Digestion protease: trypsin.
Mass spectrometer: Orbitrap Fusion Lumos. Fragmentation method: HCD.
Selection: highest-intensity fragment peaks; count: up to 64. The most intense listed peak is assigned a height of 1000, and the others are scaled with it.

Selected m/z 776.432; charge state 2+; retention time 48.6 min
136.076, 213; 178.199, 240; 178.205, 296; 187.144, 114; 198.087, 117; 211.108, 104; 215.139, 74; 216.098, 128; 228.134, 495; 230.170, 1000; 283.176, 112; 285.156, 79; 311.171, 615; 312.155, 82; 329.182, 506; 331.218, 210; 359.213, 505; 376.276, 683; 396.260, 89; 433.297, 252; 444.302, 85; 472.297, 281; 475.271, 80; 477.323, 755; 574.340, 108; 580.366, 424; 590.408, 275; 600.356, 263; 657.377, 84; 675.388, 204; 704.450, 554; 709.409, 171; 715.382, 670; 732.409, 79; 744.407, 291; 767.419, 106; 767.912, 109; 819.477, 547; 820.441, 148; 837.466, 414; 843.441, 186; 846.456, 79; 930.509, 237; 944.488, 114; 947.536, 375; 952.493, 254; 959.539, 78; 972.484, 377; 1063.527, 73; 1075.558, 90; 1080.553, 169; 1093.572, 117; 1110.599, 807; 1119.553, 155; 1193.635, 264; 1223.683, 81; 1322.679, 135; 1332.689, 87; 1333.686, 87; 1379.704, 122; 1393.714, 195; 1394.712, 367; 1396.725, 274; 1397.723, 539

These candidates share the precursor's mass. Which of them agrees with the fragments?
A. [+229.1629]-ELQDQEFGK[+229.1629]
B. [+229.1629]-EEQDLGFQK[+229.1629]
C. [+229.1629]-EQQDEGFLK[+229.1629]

A ([+229.1629]-ELQDQEFGK[+229.1629]). Count of matched b and y ions: 15 for A, 3 for B and 3 for C.

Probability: 90%
Interpreted peaks:
* 376.276 = y1
* 433.297 = y2
* 580.366 = y3
* 709.409 = y4
* 837.466 = y5
* 952.493 = y6
* 1080.553 = y7
* 1193.635 = y8
* 359.213 = b1
* 472.297 = b2
* 600.356 = b3
* 715.382 = b4
* 843.441 = b5
* 972.484 = b6
* 1119.553 = b7
* 820.441 = y5-NH3
* 1063.527 = y7-NH3
* 331.218 = a1
* 444.302 = a2
* 944.488 = a6
* 767.419 = p-H2O^2+
* 767.912 = p-NH3^2+
* 230.170 = intact tag